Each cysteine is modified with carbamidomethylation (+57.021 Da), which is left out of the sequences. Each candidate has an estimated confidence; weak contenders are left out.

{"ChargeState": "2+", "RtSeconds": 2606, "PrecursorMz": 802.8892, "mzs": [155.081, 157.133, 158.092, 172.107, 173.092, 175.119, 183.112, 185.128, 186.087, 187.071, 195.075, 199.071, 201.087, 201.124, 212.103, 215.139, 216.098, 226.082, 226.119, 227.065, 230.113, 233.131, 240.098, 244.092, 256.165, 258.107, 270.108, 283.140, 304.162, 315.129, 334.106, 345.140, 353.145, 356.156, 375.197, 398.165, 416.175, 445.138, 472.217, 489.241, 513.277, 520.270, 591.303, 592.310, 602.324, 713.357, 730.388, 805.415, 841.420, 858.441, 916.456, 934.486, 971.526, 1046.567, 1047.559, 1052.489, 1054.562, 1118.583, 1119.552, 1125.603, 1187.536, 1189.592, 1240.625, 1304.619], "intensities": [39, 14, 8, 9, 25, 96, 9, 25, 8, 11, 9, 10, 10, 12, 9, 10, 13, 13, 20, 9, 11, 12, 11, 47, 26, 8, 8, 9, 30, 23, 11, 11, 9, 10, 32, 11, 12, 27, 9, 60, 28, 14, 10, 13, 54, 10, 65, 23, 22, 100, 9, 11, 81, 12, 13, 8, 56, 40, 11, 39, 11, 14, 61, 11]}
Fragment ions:
175.119 y1
304.162 y2
375.197 y3
489.241 y4
602.324 y5
730.388 y6
858.441 y7
971.526 y8
1189.592 y10
1304.619 y11
173.092 b2
416.175 b4
158.092 y1-NH3
472.217 y4-NH3
713.357 y6-NH3
841.420 y7-NH3
1054.562 y9-CH4SO
1125.603 y10-CH4SO
1240.625 y11-CH4SO
155.081 b2-H2O
283.140 b3-H2O
398.165 b4-H2O
186.087 internal-NA
187.071 internal-DA
201.087 internal-AE
212.103 internal-TQ-H2O
216.098 internal-QD-CO
230.113 internal-TQ
244.092 internal-QD
315.129 internal-QDA
334.106 internal-DAM(+15.99)
345.140 internal-TQD
Suggested sequence: ATQDAM(+15.99)LQQLNAER
Match confidence: 0.99
PTMs: oxidation on M6 | Theoretical neutral mass: 1603.7624 Da | Mass error: +0.9 ppm | Explained intensity: 69% | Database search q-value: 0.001 | Precursor neutral mass: 1603.764 Da | Order not fixed by the main ion series: A1-T2, A5-M6

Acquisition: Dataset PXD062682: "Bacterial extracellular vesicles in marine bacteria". Experimental condition: organism: marine metagenome; setting: surface seawater, about 6 m depth, South Pacific Ocean. Proteins were proteolysed with trypsin. Data were collected with HCD fragmentation on Q Exactive HF.